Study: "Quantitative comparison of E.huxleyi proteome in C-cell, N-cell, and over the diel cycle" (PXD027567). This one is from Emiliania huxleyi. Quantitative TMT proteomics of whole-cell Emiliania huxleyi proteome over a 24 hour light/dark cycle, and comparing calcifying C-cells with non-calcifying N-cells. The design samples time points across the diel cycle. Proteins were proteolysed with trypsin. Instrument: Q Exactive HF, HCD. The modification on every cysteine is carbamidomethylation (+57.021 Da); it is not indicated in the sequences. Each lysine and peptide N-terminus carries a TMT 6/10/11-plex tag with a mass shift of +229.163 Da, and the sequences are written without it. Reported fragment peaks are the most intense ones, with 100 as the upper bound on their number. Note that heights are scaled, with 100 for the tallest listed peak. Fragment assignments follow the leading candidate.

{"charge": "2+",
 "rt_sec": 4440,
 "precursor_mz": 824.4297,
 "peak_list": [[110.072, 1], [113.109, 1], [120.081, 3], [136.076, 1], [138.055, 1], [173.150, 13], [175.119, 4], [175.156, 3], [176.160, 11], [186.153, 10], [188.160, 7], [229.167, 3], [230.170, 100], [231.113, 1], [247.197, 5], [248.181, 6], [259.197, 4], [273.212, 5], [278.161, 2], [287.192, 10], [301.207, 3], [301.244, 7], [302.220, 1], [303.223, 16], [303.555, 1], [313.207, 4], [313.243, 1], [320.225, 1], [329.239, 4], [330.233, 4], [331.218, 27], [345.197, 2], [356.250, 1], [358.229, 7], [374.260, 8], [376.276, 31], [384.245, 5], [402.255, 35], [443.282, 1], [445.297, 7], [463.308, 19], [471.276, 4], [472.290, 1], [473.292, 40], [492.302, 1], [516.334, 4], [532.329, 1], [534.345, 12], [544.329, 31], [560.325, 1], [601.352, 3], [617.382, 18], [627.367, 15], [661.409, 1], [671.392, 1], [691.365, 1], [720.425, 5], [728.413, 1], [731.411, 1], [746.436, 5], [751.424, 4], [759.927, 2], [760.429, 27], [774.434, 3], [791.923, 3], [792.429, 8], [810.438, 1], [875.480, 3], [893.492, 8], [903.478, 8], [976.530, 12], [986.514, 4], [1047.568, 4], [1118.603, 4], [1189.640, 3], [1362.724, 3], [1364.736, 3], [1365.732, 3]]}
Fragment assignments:
120.081 imm(F)
230.170 whole tag
303.223 a1
331.218 b1
374.260 a2
376.276 y1
384.245 b2-H2O
402.255 b2
445.297 a3
463.308 y2
473.292 b3
516.334 y3-H2O
534.345 y3
544.329 b4
617.382 y4-CH4SO
627.367 b5-CH4SO
691.365 b5
774.434 b6-CH4SO
792.429 p-CH4SO^2+
893.492 y6-CH4SO
903.478 b7-CH4SO
Best match: TAAAM[Oxidation]FEM[Oxidation]ASK
Assignment confidence: 0.99
PTMs: oxidation on M5 and oxidation on M8
Theoretical neutral mass: 1646.8414 Da
Share of listed intensity explained: 63%
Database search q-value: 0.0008